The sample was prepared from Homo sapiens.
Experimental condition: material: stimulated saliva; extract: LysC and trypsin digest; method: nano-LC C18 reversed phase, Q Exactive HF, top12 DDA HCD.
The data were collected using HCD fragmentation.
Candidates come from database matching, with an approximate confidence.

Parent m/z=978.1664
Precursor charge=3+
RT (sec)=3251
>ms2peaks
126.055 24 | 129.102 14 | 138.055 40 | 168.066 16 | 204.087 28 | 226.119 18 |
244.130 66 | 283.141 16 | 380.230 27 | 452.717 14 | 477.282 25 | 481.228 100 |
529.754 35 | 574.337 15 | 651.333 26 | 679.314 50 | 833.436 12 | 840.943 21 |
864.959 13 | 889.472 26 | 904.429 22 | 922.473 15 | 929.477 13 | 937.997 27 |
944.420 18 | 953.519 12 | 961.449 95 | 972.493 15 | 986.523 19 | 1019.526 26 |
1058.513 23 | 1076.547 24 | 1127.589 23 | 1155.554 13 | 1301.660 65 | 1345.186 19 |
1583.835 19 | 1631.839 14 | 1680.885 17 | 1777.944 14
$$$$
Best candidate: (carb)-QQPPGQPKGPPPPPGQPQNGGQPPPGQPK
Estimated confidence: strong
Other possibilities: none close
Modified residues: carbamylation on the N-terminus
Chemical formula: C129H198N40O39
Monoisotopic mass: 2931.4740 Da
Precursor error: +1.2 ppm
Intensity explained: 41%
Backbone bonds with an ion: 9 of 28
Precursor neutral mass: 2931.477 Da
Residues the ladder does not order: Q1-Q6, P7-G9, P13-Q16, N19-P23, P24-Q27, P28-K29
Assignments:
* 1076.547 = y11
* 1301.660 = y13 +PQ
* 651.333 = y13++
* 840.943 = y17++
* 937.997 = y19++ +PP
* 986.523 = y20++ +P
* 1127.589 = y23++ +PKG
* 679.314 = b6
* 1631.839 = b16
* 864.959 = b17++ +P
* 1155.554 = b23++
* 1345.186 = b27++
* 129.102 = y1-H2O
* 929.477 = y19-NH3++
* 972.493 = precursor-NH3+++
* 283.141 = internal PGQ
* 380.230 = internal PKGP
* 477.282 = internal PKGPP
* 574.337 = internal PKGPPP